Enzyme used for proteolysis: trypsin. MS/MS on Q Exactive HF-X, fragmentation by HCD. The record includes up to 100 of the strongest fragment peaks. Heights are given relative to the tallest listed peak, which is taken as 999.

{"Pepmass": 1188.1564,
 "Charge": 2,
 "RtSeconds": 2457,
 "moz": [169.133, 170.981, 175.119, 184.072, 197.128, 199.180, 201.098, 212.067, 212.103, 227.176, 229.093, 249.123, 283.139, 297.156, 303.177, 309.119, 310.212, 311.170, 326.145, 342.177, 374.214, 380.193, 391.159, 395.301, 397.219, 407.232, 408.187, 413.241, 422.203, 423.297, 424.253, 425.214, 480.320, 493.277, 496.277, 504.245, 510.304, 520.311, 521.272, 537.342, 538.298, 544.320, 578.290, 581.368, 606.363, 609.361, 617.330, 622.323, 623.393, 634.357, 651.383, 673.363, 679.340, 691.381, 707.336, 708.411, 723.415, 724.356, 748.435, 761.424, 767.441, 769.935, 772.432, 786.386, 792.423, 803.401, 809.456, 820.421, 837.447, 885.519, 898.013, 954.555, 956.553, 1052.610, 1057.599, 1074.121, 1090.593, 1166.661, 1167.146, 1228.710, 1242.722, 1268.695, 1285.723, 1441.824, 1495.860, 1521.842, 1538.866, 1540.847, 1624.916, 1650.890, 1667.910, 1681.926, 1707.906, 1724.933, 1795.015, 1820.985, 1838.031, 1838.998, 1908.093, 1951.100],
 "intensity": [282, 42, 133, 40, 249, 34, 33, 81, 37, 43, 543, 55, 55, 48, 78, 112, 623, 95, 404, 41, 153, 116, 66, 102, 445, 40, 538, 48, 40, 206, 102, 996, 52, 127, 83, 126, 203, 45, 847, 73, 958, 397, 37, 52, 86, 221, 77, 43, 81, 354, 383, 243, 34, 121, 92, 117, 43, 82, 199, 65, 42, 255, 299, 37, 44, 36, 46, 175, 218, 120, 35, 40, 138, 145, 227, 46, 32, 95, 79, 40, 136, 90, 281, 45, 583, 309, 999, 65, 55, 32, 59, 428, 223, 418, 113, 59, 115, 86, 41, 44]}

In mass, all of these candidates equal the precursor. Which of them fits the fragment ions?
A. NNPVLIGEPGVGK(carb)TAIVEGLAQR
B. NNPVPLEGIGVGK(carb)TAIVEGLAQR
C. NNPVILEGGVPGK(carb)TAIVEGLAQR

The peptide is NNPVLIGEPGVGK(carb)TAIVEGLAQR (A). Matches (b and y ions) = 27 for A, 18 for B and 24 for C.

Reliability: highly likely, 90%
Annotation: 1538.866 y15 | 425.214 b4 | 538.298 b5 | 521.272 b5-NH3 | 310.212 internal-PVL | 229.093 b2 | 408.187 b4-NH3 | 397.219 a4 | 1724.933 y17 | 326.145 b3 | 544.320 y5 | 651.383 b6 | 634.357 b6-NH3 | 1521.842 y15-NH3 | 772.432 y7 | 169.133 internal-PV-CO | 1285.723 y12 | 769.935 y15++ | 197.128 internal-PV | 673.363 y6 | 1057.599 y10 | 1707.906 y17-NH3 | 609.361 internal-PVLIGE | 837.447 b8 | 423.297 internal-PVLI | 510.304 a5 | 820.421 b8-NH3 | 374.214 y3 | 956.553 y9 | 175.119 y1 | 691.381 b7-NH3 | 885.519 y8 | 708.411 b7 | 1838.031 y18 | 309.119 b3-NH3 | 424.253 internal-NPVL | 311.170 internal-NPV | 1268.695 y12-NH3 | 212.067 b2-NH3 | 623.393 a6 | 303.177 y2 | 761.424 y15-NH3++ | 1667.910 y16 | 1820.985 y18-NH3 | 480.320 internal-PVLIG | 413.241 internal-LIGE | 809.456 a8 | 1074.121 y21++ | 1441.824 y14 | 1951.100 y19 | 227.176 internal-LI | 1228.710 y11 | 212.103 internal-NP | 199.180 internal-LI-CO | 201.098 a2 | 1650.890 y16-NH3 | 1090.593 b11